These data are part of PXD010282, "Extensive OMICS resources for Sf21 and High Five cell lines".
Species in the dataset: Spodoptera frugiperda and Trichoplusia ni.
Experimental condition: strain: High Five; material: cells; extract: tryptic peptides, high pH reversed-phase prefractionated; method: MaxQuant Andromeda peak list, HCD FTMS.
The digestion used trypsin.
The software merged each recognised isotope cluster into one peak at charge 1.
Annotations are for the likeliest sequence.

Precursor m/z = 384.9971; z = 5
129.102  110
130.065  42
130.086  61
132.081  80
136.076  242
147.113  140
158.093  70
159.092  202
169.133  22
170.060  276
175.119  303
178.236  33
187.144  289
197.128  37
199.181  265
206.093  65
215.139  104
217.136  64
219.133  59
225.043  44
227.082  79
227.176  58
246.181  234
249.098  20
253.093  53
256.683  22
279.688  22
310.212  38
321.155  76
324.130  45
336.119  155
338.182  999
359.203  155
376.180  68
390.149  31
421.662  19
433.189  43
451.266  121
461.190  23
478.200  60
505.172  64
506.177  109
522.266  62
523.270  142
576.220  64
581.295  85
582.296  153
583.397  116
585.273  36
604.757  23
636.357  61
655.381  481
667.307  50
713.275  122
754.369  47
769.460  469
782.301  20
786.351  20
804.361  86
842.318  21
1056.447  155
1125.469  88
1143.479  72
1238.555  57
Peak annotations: 175.119 [y1 +R]; 338.182 [y2 +Y]; 451.266 [y3 +L]; 754.369 [y6 +DST]; 227.176 [b2 +LL]; 158.093 [y1-NH3]; 321.155 [y2-NH3]; 667.307 [y11-H2O++]; 310.212 [b3-H2O]; 199.181 [a2]; 324.130 [internal-EHG]; 390.149 [internal-HHD]; 461.190 [internal-HGEH]; 136.076 [imm. Y]
Sequence: LLTLEHGEHHDSTLYR (prob. 90%)
Formula: C84H129N25O27 | Theoretical neutral mass: 1919.9490 Da | Error: +0.1 ppm | Backbone bonds with an ion: 5 of 15 | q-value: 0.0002 | Neutral mass: 1919.949 Da | Order not fixed by the main ion series: T3-H10, D11-T13